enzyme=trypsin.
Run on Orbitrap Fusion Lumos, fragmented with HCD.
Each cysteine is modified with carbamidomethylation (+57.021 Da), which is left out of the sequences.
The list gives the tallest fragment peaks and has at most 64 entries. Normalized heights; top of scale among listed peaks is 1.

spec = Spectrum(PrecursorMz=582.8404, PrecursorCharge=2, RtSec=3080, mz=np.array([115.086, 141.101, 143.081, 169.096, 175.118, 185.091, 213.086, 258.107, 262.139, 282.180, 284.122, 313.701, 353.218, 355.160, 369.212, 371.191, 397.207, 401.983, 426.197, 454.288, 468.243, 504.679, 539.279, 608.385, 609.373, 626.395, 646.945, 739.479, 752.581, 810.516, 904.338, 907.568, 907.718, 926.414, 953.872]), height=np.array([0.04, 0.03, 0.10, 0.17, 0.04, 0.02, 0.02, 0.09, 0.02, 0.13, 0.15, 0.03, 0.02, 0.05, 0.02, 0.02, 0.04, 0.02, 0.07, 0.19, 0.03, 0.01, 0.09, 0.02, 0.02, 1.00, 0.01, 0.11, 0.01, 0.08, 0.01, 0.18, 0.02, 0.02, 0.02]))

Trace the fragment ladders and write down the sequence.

Precursor m/z 582.8404, charge 2+, neutral mass 1163.666 Da.

From a start of water plus a proton (19.018), the y ions read from the C-terminal end:
y1 175.118: +156.100 = R
y(n) 626.395: +451.277 = an unread stretch
y(n) 739.479: +113.084 = L/I
y(n) 810.516: +71.037 = A
y(n) 907.568: +97.052 = P
Last y -> MH+ (whole peptide): 257.11 = a gap that fits A + W, or E + Q (order open)

b-ion series, N-terminus onward, starting at 1.007 (a proton):
b2 143.081: +142.074 = perhaps A + A
b3 258.107: +115.026 = D
b4 355.160: +97.053 = P
b5 426.197: +71.037 = A
b6 539.279: +113.082 = L/I

These singly charged ions give only part of the sequence: [142.074]DPAL[451.277]R. Any L could be I.

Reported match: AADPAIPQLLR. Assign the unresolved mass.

The gap of 142.074 is AA, calculated 142.074.
The gap of 451.277 is PQLL, calculated 451.279.
Its calculated mass is 1163.666 Da, and the precursor gives 1163.666.

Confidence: 99%
Marked peaks:
* 115.086 = a(2)
* 141.101 = int(PA-28)
* 143.081 = b(2)
* 169.096 = int(PA)
* 175.118 = y(1)
* 185.091 = int(DP-28)
* 213.086 = int(DP)
* 258.107 = b(3)
* 282.180 = int(PAI)
* 284.122 = int(ADP)
* 313.701 = y(5)^2
* 355.160 = b(4)
* 397.207 = int(DPAI)
* 426.197 = b(5)
* 454.288 = y(8)^2
* 539.279 = b(6)
* 609.373 = y(5)-17
* 626.395 = y(5)
* 739.479 = y(6)
* 810.516 = y(7)
* 907.568 = y(8)